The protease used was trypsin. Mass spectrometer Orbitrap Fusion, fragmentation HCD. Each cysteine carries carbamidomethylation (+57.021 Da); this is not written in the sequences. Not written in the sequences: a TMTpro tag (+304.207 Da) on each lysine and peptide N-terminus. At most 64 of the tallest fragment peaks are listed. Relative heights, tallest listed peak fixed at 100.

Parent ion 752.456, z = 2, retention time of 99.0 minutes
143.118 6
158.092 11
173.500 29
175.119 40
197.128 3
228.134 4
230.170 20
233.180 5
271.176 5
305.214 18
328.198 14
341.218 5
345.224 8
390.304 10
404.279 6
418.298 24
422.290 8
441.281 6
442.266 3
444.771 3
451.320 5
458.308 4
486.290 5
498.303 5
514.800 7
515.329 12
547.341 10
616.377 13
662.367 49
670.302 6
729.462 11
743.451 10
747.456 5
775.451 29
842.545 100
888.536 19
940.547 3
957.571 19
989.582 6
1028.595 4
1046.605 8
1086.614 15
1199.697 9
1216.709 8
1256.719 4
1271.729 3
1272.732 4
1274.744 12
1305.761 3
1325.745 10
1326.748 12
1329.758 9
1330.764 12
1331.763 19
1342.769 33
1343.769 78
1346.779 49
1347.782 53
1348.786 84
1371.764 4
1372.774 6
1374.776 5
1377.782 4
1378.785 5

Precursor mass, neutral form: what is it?
Evaluating 2 × (m/z − 1.00728) gives 1502.897 Da.

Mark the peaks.
y1 = 175.119, y3 = 345.224, y4 = 458.308, y5 = 515.329, y6 = 616.377, y7 = 729.462, y8 = 842.545, y9 = 957.571, y10 = 1086.614, b1 = 418.298, b2 = 547.341, b3 = 662.367, b4 = 775.451, b5 = 888.536, b6 = 989.582, b7 = 1046.605, b9 = 1216.709, y1-NH3 = 158.092, y2-NH3 = 271.176, y3-NH3 = 328.198, y4-NH3 = 441.281, y5-NH3 = 498.303, y9-NH3 = 940.547, b7-H2O = 1028.595, a1 = 390.304, a4 = 747.456, parent-H2O^2 = 743.451, int(GLG) = 228.134, int(GLGL) = 341.218, intact tag = 305.214

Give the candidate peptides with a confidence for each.
1. LEDILTGLGLR	high, 99%

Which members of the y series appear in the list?
y1, y3, y4, y5, y6, y7, y8, y9 and y10.

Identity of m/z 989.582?
m/z 989.582 is due to b6, that is, the first 6 residues (LEDILT), charge 1+.